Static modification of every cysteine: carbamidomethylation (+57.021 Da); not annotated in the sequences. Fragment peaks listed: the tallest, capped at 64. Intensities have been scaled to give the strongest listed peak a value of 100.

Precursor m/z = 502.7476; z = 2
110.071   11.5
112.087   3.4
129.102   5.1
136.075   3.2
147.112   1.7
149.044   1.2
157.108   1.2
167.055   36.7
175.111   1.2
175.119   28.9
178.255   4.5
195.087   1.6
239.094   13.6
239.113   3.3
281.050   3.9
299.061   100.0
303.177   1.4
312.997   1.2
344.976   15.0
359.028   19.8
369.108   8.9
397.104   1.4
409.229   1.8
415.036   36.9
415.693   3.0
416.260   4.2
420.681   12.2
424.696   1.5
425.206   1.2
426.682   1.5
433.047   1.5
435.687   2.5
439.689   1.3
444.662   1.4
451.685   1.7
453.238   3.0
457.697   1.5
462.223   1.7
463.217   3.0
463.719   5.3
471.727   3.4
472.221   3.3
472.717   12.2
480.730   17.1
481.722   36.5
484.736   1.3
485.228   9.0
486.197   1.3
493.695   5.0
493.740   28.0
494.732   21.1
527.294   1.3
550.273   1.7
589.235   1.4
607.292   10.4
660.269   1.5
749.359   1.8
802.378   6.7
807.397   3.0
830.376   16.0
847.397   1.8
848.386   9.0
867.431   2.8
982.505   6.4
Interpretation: HTQAELQR, carrying a sodium ion in place of a proton (+21.982 Da) at an undetermined site, 0.50; else none of these, 0.50
Neutral mass: 1003.481 Da
Peaks accounted for: y1 at 175.119, precursor-18^2 at 493.740, b7 at 830.376, Imm-H at 110.071, a7 at 802.378, y3 at 416.260, Imm-R-17 at 112.087, b2 at 239.113, b7^2 at 415.693, y7 at 867.431, y6-17 at 749.359, y2 at 303.177, b5 at 589.235, y1-18 at 157.108

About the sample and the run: Biological source: Homo sapiens. Conditions of this sample: material: laser-microdissected glomeruli from FFPE kidney allograft biopsy. Enzyme: trypsin. The instrument in this experiment was Orbitrap Fusion Lumos.